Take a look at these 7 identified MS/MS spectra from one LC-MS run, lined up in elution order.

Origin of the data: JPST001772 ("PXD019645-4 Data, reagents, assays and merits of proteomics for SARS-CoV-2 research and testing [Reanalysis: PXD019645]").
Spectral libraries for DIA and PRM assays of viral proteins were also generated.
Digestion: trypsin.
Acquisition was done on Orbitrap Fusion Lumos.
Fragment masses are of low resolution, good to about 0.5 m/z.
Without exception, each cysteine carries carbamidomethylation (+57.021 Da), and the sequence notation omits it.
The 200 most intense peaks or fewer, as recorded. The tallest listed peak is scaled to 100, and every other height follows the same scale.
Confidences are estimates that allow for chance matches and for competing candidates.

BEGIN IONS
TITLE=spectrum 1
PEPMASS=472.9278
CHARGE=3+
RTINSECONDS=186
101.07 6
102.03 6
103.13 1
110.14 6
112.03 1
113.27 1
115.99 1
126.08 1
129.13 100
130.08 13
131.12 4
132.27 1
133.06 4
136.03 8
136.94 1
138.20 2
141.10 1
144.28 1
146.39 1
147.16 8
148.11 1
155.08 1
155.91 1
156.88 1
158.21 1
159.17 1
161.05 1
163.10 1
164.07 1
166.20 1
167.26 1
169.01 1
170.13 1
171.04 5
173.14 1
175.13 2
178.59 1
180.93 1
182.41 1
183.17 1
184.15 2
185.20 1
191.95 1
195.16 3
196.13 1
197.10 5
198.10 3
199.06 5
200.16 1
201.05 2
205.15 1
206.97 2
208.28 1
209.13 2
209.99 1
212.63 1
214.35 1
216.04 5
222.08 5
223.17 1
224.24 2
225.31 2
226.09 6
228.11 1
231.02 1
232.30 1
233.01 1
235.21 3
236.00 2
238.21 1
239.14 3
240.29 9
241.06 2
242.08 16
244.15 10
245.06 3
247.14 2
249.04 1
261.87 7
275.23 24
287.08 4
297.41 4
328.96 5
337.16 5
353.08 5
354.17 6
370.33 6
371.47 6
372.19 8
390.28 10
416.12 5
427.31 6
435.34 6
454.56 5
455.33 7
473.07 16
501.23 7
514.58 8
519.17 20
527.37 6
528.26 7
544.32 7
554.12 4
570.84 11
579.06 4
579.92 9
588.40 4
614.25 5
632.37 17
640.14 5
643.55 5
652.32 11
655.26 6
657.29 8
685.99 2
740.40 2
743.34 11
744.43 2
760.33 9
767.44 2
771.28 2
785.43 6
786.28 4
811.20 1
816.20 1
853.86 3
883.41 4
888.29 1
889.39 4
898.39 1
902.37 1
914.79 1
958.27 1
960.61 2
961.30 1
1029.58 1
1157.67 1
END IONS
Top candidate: IKQSAEQLEDKK, firm, 99%
Formula: C60H105N17O22
Identified fragments:
129.13 → y1-H2O
147.16 → y1
242.08 → b2
275.23 → y2
370.33 → b3
390.28 → y3
501.23 → y4-H2O
519.17 → y4
528.26 → b5
588.40 → y10²⁺
614.25 → y5-H2O
632.37 → y5
652.32 → y11²⁺
657.29 → b6
743.34 → y6-NH3
744.43 → y6-NH3 isotope
760.33 → y6
785.43 → b7
786.28 → b7 isotope
889.39 → y7

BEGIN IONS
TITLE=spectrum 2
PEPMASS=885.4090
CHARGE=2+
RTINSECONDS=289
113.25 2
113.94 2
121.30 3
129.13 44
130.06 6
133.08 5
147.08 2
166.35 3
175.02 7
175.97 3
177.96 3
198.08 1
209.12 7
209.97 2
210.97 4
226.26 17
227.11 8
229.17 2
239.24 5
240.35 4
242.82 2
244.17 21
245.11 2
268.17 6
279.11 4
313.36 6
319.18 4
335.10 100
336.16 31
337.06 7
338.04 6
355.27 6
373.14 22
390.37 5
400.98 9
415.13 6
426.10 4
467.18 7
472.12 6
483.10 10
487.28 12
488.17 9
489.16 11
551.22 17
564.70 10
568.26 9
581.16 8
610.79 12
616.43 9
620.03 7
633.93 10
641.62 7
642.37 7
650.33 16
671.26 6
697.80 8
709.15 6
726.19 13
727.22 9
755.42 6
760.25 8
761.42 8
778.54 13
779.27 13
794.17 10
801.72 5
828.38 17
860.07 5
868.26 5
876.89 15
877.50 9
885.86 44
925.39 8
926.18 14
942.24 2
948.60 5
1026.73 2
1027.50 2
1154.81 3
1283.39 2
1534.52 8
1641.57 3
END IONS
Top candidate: DKEDKQTFQVTDCR, firm, 99%
Formula: C72H116N22O28S
Identified fragments:
175.02 → y1
226.26 → b2-H2O
244.17 → b2
335.10 → y2
355.27 → b3-H2O
373.14 → b3
551.22 → y4
616.43 → b5
650.33 → y5
726.19 → b6-H2O
760.25 → y6-H2O
778.54 → y6
828.38 → b7-NH3 or y13²⁺
925.39 → y7

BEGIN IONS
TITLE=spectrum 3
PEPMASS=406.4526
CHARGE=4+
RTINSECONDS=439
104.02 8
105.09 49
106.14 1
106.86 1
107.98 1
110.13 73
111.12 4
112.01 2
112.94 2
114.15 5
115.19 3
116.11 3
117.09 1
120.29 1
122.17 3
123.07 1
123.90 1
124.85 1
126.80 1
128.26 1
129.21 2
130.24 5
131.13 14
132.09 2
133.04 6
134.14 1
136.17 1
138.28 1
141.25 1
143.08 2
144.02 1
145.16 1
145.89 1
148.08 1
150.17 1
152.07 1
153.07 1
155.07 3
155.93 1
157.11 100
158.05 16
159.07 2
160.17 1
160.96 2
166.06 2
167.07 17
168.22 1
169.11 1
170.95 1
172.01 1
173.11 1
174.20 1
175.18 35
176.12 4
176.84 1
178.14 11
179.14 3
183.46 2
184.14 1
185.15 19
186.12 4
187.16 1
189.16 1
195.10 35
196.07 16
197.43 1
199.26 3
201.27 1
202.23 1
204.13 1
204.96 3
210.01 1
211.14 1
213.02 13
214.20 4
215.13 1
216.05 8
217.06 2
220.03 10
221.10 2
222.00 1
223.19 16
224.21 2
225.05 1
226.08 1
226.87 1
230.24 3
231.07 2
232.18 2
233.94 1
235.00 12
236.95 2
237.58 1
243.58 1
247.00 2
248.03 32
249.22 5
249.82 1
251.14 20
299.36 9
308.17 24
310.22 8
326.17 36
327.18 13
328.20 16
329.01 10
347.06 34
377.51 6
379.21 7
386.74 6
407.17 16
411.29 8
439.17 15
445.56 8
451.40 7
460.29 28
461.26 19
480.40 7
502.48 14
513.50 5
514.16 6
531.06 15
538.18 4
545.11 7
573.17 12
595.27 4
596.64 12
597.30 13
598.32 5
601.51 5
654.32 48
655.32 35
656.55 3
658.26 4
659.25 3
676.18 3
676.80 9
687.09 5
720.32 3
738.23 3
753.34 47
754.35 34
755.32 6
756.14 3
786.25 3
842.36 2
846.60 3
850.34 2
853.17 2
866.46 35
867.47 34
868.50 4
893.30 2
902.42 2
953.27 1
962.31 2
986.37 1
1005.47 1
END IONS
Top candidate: AISCMGHLVGHLGDR, firm, 99%
Formula: C67H111N23O20S2
Identified fragments:
104.02 → imm. M
110.13 → imm. H
157.11 → a2 or y1-H2O
167.07 → b2-H2O
175.18 → y1
185.15 → b2
299.36 → y5²⁺
347.06 → y3
379.21 → b7²⁺
460.29 → y4
502.48 → y9²⁺
531.06 → y10²⁺
573.17 → b11-H2O²⁺
596.64 → y11²⁺
597.30 → y5
598.32 → y5 isotope
654.32 → y6
676.80 → y12²⁺
753.34 → y7
866.46 → y8

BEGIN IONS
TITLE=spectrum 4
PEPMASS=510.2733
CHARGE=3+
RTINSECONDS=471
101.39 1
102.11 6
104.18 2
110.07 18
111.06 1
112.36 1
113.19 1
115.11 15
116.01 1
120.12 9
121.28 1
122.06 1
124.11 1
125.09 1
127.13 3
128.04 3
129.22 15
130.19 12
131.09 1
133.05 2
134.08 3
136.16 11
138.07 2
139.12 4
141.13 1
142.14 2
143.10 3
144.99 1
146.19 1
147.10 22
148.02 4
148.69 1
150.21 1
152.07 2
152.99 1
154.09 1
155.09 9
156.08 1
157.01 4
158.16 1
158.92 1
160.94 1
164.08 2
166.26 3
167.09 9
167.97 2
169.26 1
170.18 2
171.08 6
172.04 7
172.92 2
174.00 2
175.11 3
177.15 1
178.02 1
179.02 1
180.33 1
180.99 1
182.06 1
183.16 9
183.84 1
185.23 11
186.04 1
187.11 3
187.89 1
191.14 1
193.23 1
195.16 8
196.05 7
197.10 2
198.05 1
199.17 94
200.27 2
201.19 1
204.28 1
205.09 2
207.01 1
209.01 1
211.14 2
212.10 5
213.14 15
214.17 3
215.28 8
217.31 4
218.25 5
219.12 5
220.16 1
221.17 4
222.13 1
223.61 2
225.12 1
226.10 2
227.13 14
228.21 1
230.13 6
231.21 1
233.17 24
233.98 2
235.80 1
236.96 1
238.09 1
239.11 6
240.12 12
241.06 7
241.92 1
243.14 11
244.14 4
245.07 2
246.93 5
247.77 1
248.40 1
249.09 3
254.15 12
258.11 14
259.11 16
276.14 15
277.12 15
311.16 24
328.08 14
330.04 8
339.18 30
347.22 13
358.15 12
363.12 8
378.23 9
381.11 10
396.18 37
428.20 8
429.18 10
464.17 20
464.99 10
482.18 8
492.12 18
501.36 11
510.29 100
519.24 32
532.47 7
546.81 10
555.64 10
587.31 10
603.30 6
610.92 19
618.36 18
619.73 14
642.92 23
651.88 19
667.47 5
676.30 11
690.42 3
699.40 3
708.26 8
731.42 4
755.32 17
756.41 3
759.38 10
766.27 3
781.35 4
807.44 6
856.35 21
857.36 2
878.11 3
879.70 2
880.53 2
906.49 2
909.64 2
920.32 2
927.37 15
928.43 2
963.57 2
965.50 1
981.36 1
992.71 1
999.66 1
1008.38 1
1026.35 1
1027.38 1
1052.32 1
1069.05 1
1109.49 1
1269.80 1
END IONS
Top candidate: LLEM(+15.99)VATHVGSVEK, firm, 99%
Formula: C66H113N17O22S
Identified fragments:
110.07 → imm. H
147.10 → y1
199.17 → a2
227.13 → b2
258.11 → y2-H2O
259.11 → y2-NH3
276.14 → y2
339.18 → b3-NH3
358.15 → y3-NH3
378.23 → y7²⁺
464.17 → y9²⁺
519.24 → y5
587.31 → y11²⁺
618.36 → y6
642.92 → y12-H2O²⁺
651.88 → y12²⁺
708.26 → y13²⁺
755.32 → y7
856.35 → y8
857.36 → y8 isotope
927.37 → y9
928.43 → y9 isotope

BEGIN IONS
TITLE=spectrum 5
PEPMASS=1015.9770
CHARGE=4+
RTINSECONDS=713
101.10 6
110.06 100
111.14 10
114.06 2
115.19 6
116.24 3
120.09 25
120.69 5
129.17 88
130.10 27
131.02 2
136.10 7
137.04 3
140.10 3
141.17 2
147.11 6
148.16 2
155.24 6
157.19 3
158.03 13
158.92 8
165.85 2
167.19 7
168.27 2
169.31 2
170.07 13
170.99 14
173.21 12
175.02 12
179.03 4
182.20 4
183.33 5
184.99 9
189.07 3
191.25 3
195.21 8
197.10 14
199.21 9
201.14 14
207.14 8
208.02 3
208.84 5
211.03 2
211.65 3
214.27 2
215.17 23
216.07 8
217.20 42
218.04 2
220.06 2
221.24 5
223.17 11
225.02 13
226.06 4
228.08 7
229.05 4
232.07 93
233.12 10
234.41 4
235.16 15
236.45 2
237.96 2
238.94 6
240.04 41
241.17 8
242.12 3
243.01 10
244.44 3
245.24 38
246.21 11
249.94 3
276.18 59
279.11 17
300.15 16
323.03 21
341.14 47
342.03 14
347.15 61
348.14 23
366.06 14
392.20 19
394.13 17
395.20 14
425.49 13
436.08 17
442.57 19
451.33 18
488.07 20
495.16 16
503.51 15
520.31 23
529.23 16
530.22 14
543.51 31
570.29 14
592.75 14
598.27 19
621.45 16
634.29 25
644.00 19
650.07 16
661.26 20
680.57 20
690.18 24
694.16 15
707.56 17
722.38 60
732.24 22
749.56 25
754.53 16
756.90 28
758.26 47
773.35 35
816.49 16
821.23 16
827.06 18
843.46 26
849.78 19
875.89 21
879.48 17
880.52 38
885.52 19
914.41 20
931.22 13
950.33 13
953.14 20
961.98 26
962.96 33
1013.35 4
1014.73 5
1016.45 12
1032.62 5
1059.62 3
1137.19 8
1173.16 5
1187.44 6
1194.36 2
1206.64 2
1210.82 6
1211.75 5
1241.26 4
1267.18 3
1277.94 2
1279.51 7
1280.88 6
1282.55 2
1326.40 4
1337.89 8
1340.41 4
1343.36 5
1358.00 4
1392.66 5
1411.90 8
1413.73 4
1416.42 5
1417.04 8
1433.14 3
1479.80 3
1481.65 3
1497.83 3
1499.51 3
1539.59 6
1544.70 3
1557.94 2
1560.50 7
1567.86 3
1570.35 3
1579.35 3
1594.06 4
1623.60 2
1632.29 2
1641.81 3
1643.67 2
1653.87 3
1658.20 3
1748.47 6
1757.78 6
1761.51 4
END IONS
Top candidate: (-17.03)-QQTFPHYEASSATTSPFFKPPAQHLNGSAAFNGVDDGR, good, 90%
Formula: C181H258N50O58
Identified fragments:
110.06 → imm. H
120.09 → imm. F
136.10 → imm. Y
175.02 → y1
232.07 → y2
240.04 → b2
323.03 → b3-H2O
341.14 → b3
347.15 → y3
488.07 → b4
543.51 → b9²⁺
722.38 → b6
732.24 → y7
879.48 → y8
885.52 → b7
950.33 → y9
953.14 → y19-H2O²⁺
961.98 → y19²⁺
1173.16 → y22²⁺
1279.51 → y13
1392.66 → y14

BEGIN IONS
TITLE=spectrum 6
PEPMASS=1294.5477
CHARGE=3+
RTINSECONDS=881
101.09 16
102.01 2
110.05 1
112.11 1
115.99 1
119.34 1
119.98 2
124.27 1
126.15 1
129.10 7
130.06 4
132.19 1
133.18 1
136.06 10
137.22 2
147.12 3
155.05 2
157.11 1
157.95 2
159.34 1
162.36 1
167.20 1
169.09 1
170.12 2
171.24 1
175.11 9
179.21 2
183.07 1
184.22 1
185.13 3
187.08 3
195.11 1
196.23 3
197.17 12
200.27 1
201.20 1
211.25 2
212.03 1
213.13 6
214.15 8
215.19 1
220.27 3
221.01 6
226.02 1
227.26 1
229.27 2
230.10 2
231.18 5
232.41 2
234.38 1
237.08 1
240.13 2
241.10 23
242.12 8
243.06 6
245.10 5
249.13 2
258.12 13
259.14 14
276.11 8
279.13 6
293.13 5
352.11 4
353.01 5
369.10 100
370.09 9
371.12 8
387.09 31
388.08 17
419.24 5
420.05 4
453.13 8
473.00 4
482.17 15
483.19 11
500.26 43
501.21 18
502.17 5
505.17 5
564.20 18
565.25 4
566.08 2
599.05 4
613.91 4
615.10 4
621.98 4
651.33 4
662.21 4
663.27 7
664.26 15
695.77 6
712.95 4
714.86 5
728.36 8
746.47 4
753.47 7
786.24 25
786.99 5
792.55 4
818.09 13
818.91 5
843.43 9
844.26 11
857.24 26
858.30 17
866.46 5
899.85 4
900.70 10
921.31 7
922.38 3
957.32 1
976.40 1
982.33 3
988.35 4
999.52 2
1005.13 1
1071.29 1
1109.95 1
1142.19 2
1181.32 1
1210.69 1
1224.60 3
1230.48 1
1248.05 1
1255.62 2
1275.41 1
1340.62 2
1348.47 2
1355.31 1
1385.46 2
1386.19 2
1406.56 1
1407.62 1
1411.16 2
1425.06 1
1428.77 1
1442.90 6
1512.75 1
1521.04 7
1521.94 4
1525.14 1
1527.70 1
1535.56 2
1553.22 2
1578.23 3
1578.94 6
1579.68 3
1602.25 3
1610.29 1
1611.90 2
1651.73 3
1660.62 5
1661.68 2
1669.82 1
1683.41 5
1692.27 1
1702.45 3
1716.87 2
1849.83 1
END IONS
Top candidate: EEQLYDGYDEEYDCPILDEDRVVDELDNQM(+15.99)R, firm, 99%
Formula: C162H241N41O66S2
Identified fragments:
136.06 → imm. Y
175.11 → y1
231.18 → a2
241.10 → b2-H2O
259.14 → b2
369.10 → b3-H2O
387.09 → b3
482.17 → b4-H2O
500.26 → b4
501.21 → b4 isotope
564.20 → y4
565.25 → y4 isotope
662.21 → y5-NH3
663.27 → b5
753.47 → y12²⁺
818.09 → y13²⁺
921.31 → y7
922.38 → y7 isotope
1602.25 → b26²⁺

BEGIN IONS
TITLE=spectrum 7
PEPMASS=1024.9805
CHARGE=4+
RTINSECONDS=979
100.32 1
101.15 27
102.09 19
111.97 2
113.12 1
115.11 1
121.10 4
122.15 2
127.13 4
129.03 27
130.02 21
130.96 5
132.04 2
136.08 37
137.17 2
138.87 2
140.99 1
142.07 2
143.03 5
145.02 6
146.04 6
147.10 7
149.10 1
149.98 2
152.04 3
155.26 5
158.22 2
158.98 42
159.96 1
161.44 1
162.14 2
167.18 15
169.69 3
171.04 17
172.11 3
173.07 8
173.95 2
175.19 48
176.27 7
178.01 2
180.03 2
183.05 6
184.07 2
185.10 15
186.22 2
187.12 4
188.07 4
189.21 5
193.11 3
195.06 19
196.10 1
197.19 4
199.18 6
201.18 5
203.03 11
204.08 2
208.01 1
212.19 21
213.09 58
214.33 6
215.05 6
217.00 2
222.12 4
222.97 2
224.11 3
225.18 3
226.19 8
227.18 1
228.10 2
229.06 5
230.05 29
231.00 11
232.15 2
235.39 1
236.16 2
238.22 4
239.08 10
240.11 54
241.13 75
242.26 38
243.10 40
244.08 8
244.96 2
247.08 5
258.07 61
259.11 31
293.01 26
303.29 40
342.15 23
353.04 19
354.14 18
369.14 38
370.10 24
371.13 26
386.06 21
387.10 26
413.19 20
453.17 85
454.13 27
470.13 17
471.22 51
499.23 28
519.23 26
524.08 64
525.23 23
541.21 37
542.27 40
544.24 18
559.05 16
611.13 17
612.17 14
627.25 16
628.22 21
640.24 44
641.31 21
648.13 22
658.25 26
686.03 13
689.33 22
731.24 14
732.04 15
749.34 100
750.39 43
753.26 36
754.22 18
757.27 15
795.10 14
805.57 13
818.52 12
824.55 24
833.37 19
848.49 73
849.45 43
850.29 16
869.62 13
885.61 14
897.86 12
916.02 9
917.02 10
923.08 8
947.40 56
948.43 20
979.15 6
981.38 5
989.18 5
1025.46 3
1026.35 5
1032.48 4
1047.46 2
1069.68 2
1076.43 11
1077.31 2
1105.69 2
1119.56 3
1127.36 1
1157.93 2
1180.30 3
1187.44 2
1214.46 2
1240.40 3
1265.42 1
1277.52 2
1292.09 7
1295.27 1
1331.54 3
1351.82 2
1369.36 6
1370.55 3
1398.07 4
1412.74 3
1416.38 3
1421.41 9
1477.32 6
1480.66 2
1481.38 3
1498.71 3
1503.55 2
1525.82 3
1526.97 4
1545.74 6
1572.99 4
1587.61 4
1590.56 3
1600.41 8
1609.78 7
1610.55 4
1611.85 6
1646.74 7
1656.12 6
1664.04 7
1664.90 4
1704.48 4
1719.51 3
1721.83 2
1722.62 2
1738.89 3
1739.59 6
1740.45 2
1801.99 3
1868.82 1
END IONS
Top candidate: QEETAVLEEDSADWEKELQQELQEYEVVTESEKR, firm, 99%
Formula: C174H270N44O70
Identified fragments:
101.15 → a1
136.08 → imm. Y
158.98 → imm. W
175.19 → y1
230.05 → a2
240.11 → b2-H2O
241.13 → b2-NH3
258.07 → b2
303.29 → y2
369.14 → b3-H2O
387.10 → b3
470.13 → b4-H2O
471.22 → b4-NH3
519.23 → y4
541.21 → b5-H2O
542.27 → b5-NH3
559.05 → b5
640.24 → b6-H2O
648.13 → y5
658.25 → b6
749.34 → y6
750.39 → y6 isotope
805.57 → y13²⁺
848.49 → y7
849.45 → y7 isotope
947.40 → y8
948.43 → y8 isotope
1076.43 → y9
1077.31 → y9 isotope
1214.46 → b11-NH3
1477.32 → y24²⁺
1609.78 → y13
1664.04 → y27²⁺
1738.89 → y14